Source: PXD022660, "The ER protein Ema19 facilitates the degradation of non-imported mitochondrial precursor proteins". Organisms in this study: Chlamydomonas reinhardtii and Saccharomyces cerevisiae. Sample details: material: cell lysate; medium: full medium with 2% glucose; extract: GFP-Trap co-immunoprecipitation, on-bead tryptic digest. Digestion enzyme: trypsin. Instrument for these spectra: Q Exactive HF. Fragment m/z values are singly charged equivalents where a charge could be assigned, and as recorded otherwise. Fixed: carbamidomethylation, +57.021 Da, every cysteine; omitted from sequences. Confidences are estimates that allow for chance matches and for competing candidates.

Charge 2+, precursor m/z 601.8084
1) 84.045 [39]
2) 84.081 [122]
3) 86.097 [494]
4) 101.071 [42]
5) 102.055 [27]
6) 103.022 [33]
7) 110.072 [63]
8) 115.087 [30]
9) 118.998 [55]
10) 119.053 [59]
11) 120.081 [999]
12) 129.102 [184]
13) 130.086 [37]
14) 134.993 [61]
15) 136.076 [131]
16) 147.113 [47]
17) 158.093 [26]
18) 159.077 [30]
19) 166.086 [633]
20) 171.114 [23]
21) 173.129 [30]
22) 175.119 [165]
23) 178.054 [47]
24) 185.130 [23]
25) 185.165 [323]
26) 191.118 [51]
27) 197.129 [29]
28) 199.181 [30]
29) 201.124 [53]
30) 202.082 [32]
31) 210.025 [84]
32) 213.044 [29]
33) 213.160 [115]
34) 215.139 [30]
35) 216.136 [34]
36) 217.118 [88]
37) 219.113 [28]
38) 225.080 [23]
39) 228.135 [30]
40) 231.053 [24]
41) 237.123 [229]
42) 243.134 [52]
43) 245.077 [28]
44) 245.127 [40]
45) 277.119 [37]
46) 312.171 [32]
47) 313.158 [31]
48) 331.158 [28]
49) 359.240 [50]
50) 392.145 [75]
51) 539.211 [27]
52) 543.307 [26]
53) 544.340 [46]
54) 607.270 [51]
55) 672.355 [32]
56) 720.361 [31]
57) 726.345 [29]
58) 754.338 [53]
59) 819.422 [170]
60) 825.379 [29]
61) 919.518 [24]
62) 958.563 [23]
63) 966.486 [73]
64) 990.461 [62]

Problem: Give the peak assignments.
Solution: 166.086: y1, 237.123: y2, 990.461: y8, 213.160: b2, 543.307: b5, 672.355: b6, 819.422: b7, 966.486: b8, 219.113: y2-H2O, 185.165: a2, 173.129: int(LS-CO), 201.124: int(LS), 216.136: int(SK), 245.077: int(DE), 277.119: int(EF), 331.158: int(SKD), 392.145: int(DEF), 539.211: int(DEFF), 84.045: immonium E-H2O, 84.081: immonium K-NH3, 86.097: immonium L/I, 102.055: immonium E, 120.081: immonium F

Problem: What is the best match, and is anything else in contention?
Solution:
1. VLSKDEFFAF: 99%